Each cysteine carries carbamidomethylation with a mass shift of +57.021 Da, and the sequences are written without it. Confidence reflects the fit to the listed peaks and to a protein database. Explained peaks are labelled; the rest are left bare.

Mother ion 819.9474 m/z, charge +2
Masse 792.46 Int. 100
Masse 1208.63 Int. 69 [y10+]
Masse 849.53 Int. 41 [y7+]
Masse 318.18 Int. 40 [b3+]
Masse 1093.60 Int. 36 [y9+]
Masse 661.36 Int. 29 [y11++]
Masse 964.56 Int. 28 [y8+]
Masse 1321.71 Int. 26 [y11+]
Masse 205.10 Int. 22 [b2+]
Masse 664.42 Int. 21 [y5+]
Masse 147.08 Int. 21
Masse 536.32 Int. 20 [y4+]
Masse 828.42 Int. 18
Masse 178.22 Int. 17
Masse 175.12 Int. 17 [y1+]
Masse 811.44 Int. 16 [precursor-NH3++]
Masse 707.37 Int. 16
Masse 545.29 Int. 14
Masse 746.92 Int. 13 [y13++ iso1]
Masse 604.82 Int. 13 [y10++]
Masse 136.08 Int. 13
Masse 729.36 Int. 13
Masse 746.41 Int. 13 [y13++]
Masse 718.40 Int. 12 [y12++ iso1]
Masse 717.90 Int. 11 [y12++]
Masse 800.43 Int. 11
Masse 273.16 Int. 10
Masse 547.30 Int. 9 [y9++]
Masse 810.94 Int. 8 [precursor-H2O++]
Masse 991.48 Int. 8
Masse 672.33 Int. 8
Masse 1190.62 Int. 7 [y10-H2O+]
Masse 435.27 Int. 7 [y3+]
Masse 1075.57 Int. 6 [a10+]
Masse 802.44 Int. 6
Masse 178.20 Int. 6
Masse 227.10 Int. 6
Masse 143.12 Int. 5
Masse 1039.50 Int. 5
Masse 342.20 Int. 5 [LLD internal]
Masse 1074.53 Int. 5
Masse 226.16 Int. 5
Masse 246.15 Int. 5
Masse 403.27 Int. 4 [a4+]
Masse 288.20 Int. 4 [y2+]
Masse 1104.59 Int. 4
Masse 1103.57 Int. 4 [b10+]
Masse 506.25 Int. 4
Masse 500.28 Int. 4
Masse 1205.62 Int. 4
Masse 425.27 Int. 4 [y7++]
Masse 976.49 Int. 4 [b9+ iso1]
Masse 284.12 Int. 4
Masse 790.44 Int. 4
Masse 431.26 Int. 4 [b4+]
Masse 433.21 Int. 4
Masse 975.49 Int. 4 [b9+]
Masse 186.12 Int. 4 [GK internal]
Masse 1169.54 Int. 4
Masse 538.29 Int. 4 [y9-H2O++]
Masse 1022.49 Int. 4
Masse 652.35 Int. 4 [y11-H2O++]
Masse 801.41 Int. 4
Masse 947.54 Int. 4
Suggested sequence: FGLLDEDGKKTFLR
Certainty: very strong, 99%
Mods: none; Elemental formula: C75H119N19O22; Monoisotopic mass: 1637.8777 Da; Mass error: +1.5 ppm; Explained intensity: 60%; Cleavages seen: 12 of 13; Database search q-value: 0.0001; Precursor neutral mass: 1637.880 Da; Order taken from the database: G8-K9

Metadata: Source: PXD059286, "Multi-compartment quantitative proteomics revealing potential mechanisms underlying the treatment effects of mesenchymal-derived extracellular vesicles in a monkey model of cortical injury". Source species: Macaca mulatta. Conditions of this sample: material: depleted plasma; health: cortical injury of primary motor cortex; time: 14 days after injury (before second infusion). Digestion protease: trypsin. Mass spectrometer: Orbitrap Fusion Lumos. Fragmentation method: HCD.